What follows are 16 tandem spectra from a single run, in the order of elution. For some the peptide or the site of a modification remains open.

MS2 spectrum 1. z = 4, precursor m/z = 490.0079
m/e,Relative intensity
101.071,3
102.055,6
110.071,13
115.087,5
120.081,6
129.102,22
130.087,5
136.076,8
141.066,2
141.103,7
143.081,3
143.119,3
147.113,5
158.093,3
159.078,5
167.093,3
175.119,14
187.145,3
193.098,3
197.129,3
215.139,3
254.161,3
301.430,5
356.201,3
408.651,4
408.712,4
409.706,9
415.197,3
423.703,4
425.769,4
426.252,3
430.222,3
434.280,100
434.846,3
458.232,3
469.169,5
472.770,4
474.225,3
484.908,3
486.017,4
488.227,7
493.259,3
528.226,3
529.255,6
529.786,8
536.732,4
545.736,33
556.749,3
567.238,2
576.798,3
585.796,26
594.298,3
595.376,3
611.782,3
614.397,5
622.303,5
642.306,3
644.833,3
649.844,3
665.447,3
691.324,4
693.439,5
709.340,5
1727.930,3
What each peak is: 434.280: y8++, 545.736: b10++, 175.119: y1+, 110.071: imm H, 488.227: b9++, 102.055: imm E, 622.303: b6+, 614.397: y6+, 115.087: a2+, 709.340: b7+, 469.169: internal SHED, 423.703: b8++, 691.324: b7-H2O+, 536.732: b10-H2O++, 425.769: y8-NH3++, 158.093: y1-NH3+, 493.259: b5+, 356.201: b4+, 254.161: internal PR, 143.081: b2+
Possible sequences: {"AAGRHESHEDPRVVAAVR": 0.99}
Calculated monoisotopic mass: 1956.0038 Da; Explained intensity: 52%; Bond coverage: 10 of 17

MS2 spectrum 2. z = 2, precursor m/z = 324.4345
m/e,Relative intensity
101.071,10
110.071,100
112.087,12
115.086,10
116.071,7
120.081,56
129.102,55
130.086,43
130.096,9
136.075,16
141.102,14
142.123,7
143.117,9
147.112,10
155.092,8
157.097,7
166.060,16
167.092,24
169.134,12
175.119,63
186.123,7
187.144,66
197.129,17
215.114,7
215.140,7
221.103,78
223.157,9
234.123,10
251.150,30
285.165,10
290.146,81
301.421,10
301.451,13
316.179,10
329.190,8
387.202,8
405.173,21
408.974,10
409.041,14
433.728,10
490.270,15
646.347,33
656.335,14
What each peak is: -
Possible sequences: unidentified

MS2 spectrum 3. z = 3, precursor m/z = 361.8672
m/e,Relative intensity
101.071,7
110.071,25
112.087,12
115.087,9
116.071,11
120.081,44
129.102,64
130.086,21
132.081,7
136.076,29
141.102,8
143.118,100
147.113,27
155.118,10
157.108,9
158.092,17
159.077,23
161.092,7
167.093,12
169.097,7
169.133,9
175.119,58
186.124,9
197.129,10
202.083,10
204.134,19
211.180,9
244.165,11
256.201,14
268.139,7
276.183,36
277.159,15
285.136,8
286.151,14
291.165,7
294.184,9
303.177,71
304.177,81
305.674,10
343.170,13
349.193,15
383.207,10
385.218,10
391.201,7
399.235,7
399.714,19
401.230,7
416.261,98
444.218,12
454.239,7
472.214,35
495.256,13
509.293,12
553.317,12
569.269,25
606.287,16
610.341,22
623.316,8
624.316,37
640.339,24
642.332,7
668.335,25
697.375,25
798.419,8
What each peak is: 416.261: y4+, 303.177: y3+, 175.119: y1+, 472.214: b4+, 569.269: b5+, 668.335: b6+, 640.339: a6+, 159.077: a2+, 158.092: y1-NH3+, 286.151: y3-NH3+, 343.170: b3+, 112.087: imm R-NH3, 444.218: a4+, 157.108: y1-H2O+, 285.136: b5++, 454.239: internal AREP, 399.235: y4-NH3+
Possible sequences: {"DAREPVIGAR": 0.99}
Calculated monoisotopic mass: 1082.5833 Da; Explained intensity: 34%; Bond coverage: 6 of 9

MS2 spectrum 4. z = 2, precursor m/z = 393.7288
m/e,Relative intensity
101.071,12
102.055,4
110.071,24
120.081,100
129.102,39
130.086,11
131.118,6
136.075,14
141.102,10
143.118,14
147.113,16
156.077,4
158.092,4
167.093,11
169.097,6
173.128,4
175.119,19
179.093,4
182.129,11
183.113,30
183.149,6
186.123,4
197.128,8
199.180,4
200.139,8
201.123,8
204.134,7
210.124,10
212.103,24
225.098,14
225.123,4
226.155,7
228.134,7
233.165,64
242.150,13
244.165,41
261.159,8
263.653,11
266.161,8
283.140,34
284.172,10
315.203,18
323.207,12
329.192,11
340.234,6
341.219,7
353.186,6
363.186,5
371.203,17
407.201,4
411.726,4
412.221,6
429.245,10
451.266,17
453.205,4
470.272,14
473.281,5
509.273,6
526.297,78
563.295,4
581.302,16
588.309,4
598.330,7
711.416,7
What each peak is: 120.081: imm F, 526.297: y5+, 233.165: a2+, 244.165: y2+, 129.102: y1-H2O+, 283.140: internal PNA, 212.103: internal PN, 315.203: y3+, 147.113: y1+, 263.653: y5++, 130.086: y1-NH3+, 429.245: y4+, 141.102: internal AP-CO, 261.159: b2+, 226.155: y2-H2O+, 169.097: internal AP, 412.221: y4-NH3+, 509.273: y5-NH3+
Possible sequences: {"FLPNAPK": 0.85}
Calculated monoisotopic mass: 785.4436 Da; Explained intensity: 54%; Bond coverage: 5 of 6
Looks chimeric with: QVLQLQVSHK (3+), giving 228.134: b2+, 284.172: y2+, 341.219: b3+, 371.203: y3+, 470.272: y4+, 598.330: y5+, 711.416: y6+

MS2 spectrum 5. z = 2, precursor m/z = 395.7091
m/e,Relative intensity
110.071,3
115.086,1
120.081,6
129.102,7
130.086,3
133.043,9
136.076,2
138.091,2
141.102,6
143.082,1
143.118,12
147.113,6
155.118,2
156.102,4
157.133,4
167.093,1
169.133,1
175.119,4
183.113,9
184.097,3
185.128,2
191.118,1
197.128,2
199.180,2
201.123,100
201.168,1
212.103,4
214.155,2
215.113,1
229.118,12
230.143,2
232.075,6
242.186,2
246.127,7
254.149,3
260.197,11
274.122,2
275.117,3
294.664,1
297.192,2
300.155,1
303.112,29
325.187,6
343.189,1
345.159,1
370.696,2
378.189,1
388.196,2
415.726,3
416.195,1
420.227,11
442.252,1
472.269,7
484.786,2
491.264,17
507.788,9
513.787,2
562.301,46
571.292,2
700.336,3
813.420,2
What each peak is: 201.123: a2+, 562.301: y5+, 303.112: internal AAC[+57.0215], 491.264: y4+, 229.118: b2+, 420.227: y3+, 260.197: y2+, 133.043: imm C(cam), 129.102: y1-H2O+, 246.127: internal C[+57.0215]I-CO, 147.113: y1+, 232.075: internal AC[+57.0215], 157.133: internal LA-CO, 130.086: y1-NH3+, 185.128: internal LA, 274.122: internal C[+57.0215]I, 242.186: y2-H2O+, 143.082: internal AA, 416.195: internal LAAC[+57.0215], 115.086: internal AA-CO, 300.155: b3+, 345.159: internal AC[+57.0215]I
Possible sequences: {"DLAAC[+57.0215]IK": 0.80}

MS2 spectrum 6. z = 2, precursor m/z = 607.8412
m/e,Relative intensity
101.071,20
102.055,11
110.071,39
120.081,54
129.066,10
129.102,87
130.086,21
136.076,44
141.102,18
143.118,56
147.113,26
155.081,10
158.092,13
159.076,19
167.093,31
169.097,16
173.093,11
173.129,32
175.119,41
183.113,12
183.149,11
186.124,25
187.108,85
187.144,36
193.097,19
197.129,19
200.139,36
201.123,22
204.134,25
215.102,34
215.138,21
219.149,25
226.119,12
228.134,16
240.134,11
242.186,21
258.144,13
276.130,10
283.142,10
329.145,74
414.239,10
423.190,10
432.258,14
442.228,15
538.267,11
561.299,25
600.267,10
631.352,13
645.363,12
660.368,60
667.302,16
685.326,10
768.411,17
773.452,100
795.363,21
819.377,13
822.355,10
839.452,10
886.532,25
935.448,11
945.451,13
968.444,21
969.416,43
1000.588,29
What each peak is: 773.452: y6+, 129.102: y1-H2O+, 187.108: a2+, 329.145: b3+, 660.368: y5+, 215.102: b2+, 1000.588: y8+, 147.113: y1+, 886.532: y7+, 561.299: y4+, 130.086: y1-NH3+, 442.228: b4+, 432.258: y3+, 258.144: y2-H2O+, 102.055: imm E
Possible sequences: {"DVNILVEREK": 0.99}
Calculated monoisotopic mass: 1213.6667 Da; Explained intensity: 38%; Bond coverage: 7 of 9

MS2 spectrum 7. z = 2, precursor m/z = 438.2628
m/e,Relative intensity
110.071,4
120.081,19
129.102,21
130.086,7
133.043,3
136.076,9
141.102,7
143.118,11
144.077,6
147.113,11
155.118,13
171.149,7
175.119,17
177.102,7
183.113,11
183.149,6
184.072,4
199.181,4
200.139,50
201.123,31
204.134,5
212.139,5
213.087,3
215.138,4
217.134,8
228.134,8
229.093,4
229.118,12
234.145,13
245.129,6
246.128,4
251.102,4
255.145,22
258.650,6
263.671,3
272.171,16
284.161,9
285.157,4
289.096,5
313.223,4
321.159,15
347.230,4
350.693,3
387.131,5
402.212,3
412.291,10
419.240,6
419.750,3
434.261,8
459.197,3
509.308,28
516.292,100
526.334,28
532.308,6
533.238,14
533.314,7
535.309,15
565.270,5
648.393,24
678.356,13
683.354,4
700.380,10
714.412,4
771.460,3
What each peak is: 200.139: a2+, 648.393: y6+, 129.102: y1-H2O+, 535.309: y5+, 234.145: y2+, 147.113: y1+, 228.134: b2+, 434.261: y4+, 130.086: y1-NH3+, 347.230: y3+, 313.223: a3+
Possible sequences: {"NIITSLSK": 0.95}
Calculated monoisotopic mass: 874.5124 Da; Explained intensity: 23%; Bond coverage: 6 of 7

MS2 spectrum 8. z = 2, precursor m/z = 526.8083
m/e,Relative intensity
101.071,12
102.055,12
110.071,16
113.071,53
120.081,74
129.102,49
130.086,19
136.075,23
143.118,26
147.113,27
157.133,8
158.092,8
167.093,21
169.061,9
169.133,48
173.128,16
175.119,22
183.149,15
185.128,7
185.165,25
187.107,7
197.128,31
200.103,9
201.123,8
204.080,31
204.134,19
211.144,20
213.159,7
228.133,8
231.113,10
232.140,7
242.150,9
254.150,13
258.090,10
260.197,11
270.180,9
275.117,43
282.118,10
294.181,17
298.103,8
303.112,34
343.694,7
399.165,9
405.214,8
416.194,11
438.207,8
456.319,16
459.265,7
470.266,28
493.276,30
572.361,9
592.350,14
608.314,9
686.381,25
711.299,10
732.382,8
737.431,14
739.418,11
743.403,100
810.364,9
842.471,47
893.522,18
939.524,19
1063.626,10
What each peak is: -
Possible sequences: no confident match

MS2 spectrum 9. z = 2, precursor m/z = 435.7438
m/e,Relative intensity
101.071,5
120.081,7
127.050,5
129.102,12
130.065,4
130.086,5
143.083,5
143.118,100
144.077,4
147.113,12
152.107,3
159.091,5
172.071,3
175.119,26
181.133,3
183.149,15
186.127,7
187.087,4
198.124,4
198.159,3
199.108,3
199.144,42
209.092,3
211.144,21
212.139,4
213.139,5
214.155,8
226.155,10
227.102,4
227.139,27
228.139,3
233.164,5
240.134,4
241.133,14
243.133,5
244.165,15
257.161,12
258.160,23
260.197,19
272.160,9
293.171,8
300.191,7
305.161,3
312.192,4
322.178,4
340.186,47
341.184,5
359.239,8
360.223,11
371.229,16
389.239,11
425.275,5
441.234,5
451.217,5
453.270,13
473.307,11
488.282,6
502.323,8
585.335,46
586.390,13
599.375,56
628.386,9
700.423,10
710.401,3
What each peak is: 585.335: y5+, 175.119: y1+, 258.160: a2+, 293.171: y5++, 359.239: y3+, 488.282: y4+, 159.091: imm W
Possible sequences: {"WVPELAR": 0.70}

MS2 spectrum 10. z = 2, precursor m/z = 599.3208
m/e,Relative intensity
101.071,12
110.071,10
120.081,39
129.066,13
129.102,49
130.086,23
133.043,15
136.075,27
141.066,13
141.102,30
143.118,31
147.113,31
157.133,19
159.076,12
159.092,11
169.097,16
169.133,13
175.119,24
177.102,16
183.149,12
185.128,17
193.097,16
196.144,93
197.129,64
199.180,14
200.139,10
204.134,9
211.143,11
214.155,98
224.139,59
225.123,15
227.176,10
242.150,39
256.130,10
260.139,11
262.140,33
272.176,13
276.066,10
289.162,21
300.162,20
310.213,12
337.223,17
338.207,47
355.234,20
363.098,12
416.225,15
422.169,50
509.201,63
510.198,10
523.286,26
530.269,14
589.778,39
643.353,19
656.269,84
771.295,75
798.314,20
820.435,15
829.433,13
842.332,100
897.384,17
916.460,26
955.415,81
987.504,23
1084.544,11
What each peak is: 916.460: y8+, 175.119: y1+, 987.504: y9+, 643.353: y6+, 416.225: y4+, 530.269: y5+, 829.433: y7+, 183.149: a2+, 211.143: b2+, 159.092: imm W
Possible sequences: {"IPASWINPSGR": 0.90}
Calculated monoisotopic mass: 1196.6302 Da; Explained intensity: 9%; Bond coverage: 7 of 10
Looks chimeric with: QLLADFSC[+57.0215]DK (2+), giving 147.113: y1+, 242.150: b2+, 262.140: y2+, 355.234: b3+, 422.169: y3+, 509.201: y4+, 656.269: y5+, 771.295: y6+, 842.332: y7+, 955.415: y8+

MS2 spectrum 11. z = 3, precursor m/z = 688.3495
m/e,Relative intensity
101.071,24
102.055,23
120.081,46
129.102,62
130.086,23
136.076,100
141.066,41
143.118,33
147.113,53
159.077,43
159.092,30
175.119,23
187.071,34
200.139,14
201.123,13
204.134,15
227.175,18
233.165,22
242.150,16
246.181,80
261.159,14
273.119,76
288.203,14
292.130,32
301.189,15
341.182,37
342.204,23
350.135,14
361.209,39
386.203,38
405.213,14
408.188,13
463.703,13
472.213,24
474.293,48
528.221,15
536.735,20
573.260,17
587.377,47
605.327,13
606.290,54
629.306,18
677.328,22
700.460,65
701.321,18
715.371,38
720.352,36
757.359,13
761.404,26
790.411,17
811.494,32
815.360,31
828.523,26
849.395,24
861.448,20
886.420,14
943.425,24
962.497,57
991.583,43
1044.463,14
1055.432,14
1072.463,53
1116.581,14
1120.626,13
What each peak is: 136.076: imm Y, 246.181: y2+, 700.460: y6+, 129.102: y1-H2O+, 147.113: y1+, 1072.463: b9+, 474.293: y4+, 587.377: y5+, 991.583: y8+, 159.077: a2+, 361.209: y3+, 187.071: b2+, 811.494: y7-NH3+, 292.130: internal YQ, 815.360: b7+, 828.523: y7+, 101.071: imm Q, 472.213: b8++, 943.425: b8+, 102.055: imm E, 130.086: y1-NH3+, 342.204: internal LLD, 536.735: b9++, 227.175: internal LL, 701.321: b6+, 573.260: b5+, 242.150: internal QL, 528.221: b9-NH3++, 1044.463: a9+, 405.213: internal YQL, 1055.432: b9-NH3+, 408.188: b7++, 463.703: b8-NH3++, 1120.626: y9+
Possible sequences: {"ADTERQNQEYQLLLDVK": 0.99}
Calculated monoisotopic mass: 2062.0331 Da; Explained intensity: 58%; Bond coverage: 13 of 16

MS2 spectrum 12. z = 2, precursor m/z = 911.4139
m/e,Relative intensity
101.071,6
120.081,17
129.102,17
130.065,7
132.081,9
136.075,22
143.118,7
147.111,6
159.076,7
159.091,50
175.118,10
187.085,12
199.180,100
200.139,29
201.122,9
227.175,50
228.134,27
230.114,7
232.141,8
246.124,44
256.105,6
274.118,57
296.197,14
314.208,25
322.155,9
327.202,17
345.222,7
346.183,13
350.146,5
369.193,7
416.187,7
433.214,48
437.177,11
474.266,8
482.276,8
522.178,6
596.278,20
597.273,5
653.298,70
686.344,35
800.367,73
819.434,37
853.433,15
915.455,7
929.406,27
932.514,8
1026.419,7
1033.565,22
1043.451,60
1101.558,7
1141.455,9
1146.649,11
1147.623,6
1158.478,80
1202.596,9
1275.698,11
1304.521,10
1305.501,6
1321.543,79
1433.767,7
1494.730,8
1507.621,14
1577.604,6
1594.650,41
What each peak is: -
Possible sequences: none found

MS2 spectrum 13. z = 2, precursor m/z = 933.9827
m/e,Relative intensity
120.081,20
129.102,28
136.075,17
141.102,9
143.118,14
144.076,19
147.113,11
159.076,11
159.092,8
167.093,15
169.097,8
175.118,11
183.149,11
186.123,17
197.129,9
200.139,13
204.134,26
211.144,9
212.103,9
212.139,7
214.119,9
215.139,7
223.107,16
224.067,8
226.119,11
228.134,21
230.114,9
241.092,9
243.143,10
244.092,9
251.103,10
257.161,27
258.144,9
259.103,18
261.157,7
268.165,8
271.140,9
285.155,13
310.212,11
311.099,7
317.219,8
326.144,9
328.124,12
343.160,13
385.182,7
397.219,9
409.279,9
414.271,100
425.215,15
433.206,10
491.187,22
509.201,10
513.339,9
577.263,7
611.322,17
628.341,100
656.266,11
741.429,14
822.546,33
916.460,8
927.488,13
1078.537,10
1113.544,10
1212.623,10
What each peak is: 414.271: y4+, 822.546: y8+, 129.102: y1-H2O+, 204.134: y2+, 228.134: b2+, 186.123: y2-H2O+, 200.139: a2+, 343.160: b3+, 310.212: internal IPV, 147.113: y1+, 409.279: internal PVLV, 513.339: y5+, 317.219: y3+, 268.165: internal PLG
Possible sequences: {"VQDESEDEIPVLVPLGK": 0.90}
Calculated monoisotopic mass: 1865.9622 Da; Explained intensity: 32%; Bond coverage: 8 of 16

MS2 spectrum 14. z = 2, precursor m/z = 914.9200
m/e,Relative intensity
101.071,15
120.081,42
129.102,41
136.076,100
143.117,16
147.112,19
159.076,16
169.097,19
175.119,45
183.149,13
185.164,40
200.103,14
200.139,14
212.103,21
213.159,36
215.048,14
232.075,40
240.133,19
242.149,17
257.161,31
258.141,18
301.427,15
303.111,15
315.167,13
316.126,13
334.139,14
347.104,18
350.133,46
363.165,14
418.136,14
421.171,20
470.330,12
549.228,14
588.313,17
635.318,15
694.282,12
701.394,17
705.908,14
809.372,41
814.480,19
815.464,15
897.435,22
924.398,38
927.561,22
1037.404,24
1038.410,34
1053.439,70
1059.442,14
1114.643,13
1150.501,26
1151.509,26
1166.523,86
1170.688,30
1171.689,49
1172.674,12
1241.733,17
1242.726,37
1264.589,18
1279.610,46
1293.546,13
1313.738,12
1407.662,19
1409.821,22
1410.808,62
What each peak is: -
Possible sequences: unknown

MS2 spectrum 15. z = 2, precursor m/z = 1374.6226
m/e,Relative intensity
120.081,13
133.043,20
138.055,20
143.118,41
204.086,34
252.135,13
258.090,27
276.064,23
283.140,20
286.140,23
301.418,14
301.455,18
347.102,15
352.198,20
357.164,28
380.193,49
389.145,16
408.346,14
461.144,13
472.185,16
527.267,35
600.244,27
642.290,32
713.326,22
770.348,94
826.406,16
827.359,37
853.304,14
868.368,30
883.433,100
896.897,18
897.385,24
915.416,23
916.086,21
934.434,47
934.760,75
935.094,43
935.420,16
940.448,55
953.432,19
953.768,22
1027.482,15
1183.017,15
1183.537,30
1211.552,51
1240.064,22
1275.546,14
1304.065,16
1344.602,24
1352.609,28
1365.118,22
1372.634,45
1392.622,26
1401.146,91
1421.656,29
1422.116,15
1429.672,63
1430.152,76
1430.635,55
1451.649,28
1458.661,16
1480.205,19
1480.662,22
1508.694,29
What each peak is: -
Possible sequences: not identified

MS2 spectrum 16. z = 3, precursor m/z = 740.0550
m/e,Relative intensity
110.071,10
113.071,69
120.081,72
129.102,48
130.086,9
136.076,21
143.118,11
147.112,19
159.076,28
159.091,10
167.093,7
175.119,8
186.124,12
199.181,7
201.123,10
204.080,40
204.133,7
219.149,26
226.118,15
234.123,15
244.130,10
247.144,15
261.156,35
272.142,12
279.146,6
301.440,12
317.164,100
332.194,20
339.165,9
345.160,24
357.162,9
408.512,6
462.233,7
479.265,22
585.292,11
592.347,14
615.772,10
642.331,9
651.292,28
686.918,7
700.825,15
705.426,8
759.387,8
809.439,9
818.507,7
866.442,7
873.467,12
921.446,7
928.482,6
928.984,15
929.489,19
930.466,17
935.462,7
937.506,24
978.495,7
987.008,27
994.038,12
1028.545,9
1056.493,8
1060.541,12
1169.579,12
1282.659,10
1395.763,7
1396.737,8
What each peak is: -
Possible sequences: no peptide assigned

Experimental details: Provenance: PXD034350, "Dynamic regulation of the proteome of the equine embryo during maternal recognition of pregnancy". Sample from Equus caballus. Embryo samples concentrated on 10K Amicon filters, short SDS-PAGE, in-gel reduction, alkylation, LysC and trypsin digestion; nano-LC on a 50 cm C18 EasySpray column coupled to a Q Exactive HF-X, data-dependent acquisition, MaxQuant analysis. Experimental condition: material: embryo (conceptus). Protein digestion was performed with trypsin. Fragmentation: HCD.